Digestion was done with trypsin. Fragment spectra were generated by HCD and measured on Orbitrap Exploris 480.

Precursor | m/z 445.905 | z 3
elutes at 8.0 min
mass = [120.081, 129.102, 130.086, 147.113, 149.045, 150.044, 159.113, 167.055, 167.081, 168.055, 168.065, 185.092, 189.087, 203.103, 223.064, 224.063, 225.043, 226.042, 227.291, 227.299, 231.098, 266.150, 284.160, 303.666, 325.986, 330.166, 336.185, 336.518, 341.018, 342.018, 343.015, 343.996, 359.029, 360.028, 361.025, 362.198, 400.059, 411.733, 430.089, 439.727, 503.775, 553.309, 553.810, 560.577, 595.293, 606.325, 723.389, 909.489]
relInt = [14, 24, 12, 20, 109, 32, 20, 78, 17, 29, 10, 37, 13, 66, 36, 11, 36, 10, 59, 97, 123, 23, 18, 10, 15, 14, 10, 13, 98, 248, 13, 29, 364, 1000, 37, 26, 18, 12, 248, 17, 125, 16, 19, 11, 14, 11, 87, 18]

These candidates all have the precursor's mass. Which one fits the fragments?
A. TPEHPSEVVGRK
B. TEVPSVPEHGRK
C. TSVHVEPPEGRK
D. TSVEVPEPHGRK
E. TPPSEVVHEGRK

TEVPSVPEHGRK, option B. Ion matches (b and y): 2 for A, 9 for B, 3 for C, 5 for D and 2 for E.

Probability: 0.99
Ion assignments: 129.10 -> y1-H2O | 130.09 -> y1-NH3 | 147.11 -> y1 | 203.10 -> a2 | 231.10 -> b2 | 330.17 -> b3 | 336.19 -> y9+++ | 362.20 -> y6++ | 411.73 -> y7++ | 503.78 -> y9++ | 553.31 -> y10++ | 553.81 -> y10++ 13C | 723.39 -> y6 | 909.49 -> y8